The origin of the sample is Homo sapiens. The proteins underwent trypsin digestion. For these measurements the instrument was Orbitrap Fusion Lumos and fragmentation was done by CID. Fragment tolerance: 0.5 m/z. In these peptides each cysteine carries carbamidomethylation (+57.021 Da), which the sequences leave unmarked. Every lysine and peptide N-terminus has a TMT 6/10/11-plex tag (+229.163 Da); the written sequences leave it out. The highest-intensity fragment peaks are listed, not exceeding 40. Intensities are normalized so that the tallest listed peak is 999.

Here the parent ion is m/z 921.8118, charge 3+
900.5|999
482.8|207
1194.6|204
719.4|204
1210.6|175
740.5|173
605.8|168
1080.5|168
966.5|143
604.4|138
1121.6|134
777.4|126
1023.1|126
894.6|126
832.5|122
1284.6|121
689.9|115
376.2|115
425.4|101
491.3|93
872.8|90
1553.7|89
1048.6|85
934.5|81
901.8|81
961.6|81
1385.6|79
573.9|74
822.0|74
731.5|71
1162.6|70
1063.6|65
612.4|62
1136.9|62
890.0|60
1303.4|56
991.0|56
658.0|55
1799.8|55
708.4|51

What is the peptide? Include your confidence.
1. FKDDVM[Oxidation]PATYCEIDLDK - 98%

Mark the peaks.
{"376.2": "y1", "425.4": "b3 2+", "482.8": "b4 2+", "491.3": "y2", "604.4": "y3", "605.8": "b6 2+", "689.9": "b8 2+", "719.4": "y4", "731.5": "b9-H2O 2+", "740.5": "b9 2+", "777.4": "y11 2+", "822.0": "b10 2+", "832.5": "y5", "900.5": "y13 2+", "901.8": "b11 2+", "961.6": "y6", "966.5": "b12 2+", "1023.1": "b13 2+", "1063.6": "b5", "1080.5": "b14 2+", "1121.6": "y7", "1136.9": "b15 2+", "1194.6": "b16 2+ or y16 2+", "1210.6": "b6", "1284.6": "y8", "1385.6": "y9", "1553.7": "y11", "1799.8": "y13"}

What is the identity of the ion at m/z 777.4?
The ion at m/z 777.4 is y11 2+, corresponding to the last 11 residues (PATYCEIDLDK), charge 2+.

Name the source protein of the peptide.
Transmembrane 9 superfamily member 3 (TM9SF3, Q9HD45), residues 98 to 114.

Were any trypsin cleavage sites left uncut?
The missed-cleavage count is 1, with no cut after K2.